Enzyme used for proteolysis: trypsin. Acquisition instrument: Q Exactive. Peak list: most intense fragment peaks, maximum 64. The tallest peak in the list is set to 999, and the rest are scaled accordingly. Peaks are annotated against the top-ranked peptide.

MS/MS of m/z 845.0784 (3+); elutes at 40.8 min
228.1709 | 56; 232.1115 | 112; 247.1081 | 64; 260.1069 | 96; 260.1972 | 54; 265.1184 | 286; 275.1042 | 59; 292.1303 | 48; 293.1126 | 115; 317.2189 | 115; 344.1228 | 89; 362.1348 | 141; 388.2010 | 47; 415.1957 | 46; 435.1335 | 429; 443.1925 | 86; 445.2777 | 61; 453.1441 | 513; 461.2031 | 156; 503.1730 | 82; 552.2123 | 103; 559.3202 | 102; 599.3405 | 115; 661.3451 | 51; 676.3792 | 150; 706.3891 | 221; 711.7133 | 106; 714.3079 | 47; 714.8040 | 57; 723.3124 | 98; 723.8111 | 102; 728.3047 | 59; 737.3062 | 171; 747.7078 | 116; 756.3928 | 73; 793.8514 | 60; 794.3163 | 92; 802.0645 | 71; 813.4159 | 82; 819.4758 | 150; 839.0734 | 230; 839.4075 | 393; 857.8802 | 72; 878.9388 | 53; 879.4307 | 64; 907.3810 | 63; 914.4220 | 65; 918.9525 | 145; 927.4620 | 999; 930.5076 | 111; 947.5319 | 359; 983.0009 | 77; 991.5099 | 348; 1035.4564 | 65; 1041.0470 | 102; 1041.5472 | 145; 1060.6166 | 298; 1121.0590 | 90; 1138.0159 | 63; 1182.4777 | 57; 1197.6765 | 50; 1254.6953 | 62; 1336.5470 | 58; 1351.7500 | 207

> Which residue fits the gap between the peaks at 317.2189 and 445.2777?
The interval measures 128.0588 and matches glutamine (Q), residue mass 128.0586.

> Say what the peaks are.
{"260.1972": "y2 +LK", "317.2189": "y3 +G", "445.2777": "y4 +Q", "559.3202": "y5 +N", "706.3891": "y6 +F", "819.4758": "y7 +I", "947.5319": "y8 +Q", "1060.6166": "y9 +I", "1197.6765": "y10 +H", "599.3405": "y10++", "1254.6953": "y11 +G", "1351.7500": "y12 +P", "676.3792": "y12++", "756.3928": "y13++ +C[Carbamidomethyl]", "813.4159": "y14++ +N", "878.9388": "y15++ +M", "927.4620": "y16++ +P", "991.5099": "y17++ +K", "1041.0470": "y18++ +V", "1121.0590": "y19++ +C[Carbamidomethyl]", "747.7078": "y19+++", "802.0645": "y20+++ +Y", "293.1126": "b2 +EY", "453.1441": "b3 +C[Carbamidomethyl]", "552.2123": "b4 +V", "1182.4777": "b9", "1336.5470": "b11 +PG", "737.3062": "b12++ +H", "793.8514": "b13++ +I", "857.8802": "b14++ +Q", "914.4220": "b15++ +I", "930.5076": "y8-NH3", "918.9525": "y16-NH3++", "983.0009": "y17-NH3++", "275.1042": "b2-H2O", "435.1335": "b3-H2O", "728.3047": "b12-H2O++", "265.1184": "a2", "839.0734": "parent-H2O+++", "839.4075": "parent-NH3+++", "228.1709": "int(VK)", "232.1115": "int(C[Carbamidomethyl]V-CO)", "260.1069": "int(C[Carbamidomethyl]V)", "388.2010": "int(C[Carbamidomethyl]VK)", "503.1730": "int(PMNC[Carbamidomethyl])", "879.4307": "y15++ iso1", "1041.5472": "y18++ iso1"}

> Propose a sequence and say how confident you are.
1. EYC[Carbamidomethyl]VKPMNC[Carbamidomethyl]PGHIQIFNQGLK - firm